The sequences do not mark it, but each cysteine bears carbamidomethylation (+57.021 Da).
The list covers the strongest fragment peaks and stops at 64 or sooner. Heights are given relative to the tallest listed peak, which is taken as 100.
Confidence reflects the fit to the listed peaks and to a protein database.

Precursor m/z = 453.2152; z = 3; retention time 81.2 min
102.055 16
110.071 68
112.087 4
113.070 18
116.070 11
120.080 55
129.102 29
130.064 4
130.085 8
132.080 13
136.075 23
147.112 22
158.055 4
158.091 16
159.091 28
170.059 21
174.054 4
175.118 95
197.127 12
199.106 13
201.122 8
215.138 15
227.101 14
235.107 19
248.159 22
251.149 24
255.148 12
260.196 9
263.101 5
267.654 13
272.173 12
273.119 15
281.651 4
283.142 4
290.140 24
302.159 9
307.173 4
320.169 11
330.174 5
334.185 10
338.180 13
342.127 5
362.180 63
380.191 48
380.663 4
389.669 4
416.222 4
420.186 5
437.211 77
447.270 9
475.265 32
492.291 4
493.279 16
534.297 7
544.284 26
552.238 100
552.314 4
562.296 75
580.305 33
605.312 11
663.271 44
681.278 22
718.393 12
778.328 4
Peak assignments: 175.12: y1 | 290.14: y2 | 437.21: y3 | 552.24: y4 | 681.28: y5 | 778.33: y6 | 389.67: y6^2 | 380.19: b3 | 580.31: b5 | 158.09: y1-NH3 | 273.12: y2-NH3 | 420.19: y3-NH3 | 663.27: y5-H2O | 380.66: y6-H2O^2 | 362.18: b3-H2O | 475.27: b4-H2O | 562.30: b5-H2O | 281.65: b5-H2O^2 | 330.17: b6-H2O^2 | 102.06: a1 | 215.14: a2 | 552.31: a5 | 199.11: int. PE-CO | 201.12: int. LS | 227.10: int. PE | 235.11: int. DF-CO | 251.15: int. IH | 263.10: int. DF | 320.17: int. HLS-H2O | 338.18: int. HLS | 342.13: int. PED | 110.07: Imm-H | 112.09: Imm-R-NH3 | 120.08: Imm-F
ID: EIHLSPEDFDR
Conf.: 99%
Chemical formula: C59H88N16O21; Calculated mass: 1356.6310 Da; Precursor mass error: -5.3 ppm; Taxon: Mytilus edulis; Measured neutral mass: 1356.624 Da; Residues the ladder does not order: E1-H3, L4-S5

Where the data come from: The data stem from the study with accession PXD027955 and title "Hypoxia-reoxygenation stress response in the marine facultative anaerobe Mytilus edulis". The sample is from Mytilus edulis. The sample: material: digestive gland mitochondria; extract: phosphoprotein enrichment; treatment: normoxic control. The peptides result from digestion with trypsin. Spectrometer: Q Exactive.